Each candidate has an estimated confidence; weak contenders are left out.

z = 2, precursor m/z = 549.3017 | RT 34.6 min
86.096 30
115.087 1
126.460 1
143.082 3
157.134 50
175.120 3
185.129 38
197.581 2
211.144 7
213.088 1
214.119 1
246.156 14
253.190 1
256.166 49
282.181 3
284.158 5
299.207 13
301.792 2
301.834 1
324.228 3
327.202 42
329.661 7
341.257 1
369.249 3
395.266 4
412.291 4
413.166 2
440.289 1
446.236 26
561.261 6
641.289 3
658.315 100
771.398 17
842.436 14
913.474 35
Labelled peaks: 175.120 [y1 +R], 246.156 [y2 +A], 446.236 [y4 +AE], 561.261 [y5 +D], 658.315 [y6 +P], 329.661 [y6++], 771.398 [y7 +L], 842.436 [y8 +A], 913.474 [y9 +A], 185.129 [b2 +AI], 256.166 [b3 +A], 327.202 [b4 +A], 440.289 [b5 +L], 641.289 [y6-NH3], 157.134 [a2], 299.207 [a4], 412.291 [a5], 115.087 [AA-CO internal], 143.082 [AA internal], 211.144 [LP internal], 213.088 [PD internal], 282.181 [ALP internal], 369.249 [IAAL internal], 413.166 [PDAE internal], 86.096 [immonium L/I]
Call: AIAALPDAEAR
Confidence: 0.99
Modifications: none | Molecular formula: C47H80N14O16 | Theoretical neutral mass: 1096.5877 Da | Precursor mass error: +1.1 ppm | Intensity explained: 95% | Bonds covered: 8 of 10 | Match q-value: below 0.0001 | Source protein: Pre-mRNA-splicing factor SYF1 (SMACR_03797, A0A8S9A7B1) | Taxon: Sordaria macrospora | Residues whose order the peaks leave open: A1-I2, A8-E9

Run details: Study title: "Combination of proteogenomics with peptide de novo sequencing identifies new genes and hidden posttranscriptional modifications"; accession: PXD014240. This one is from Sordaria macrospora. The peptides result from digestion with trypsin.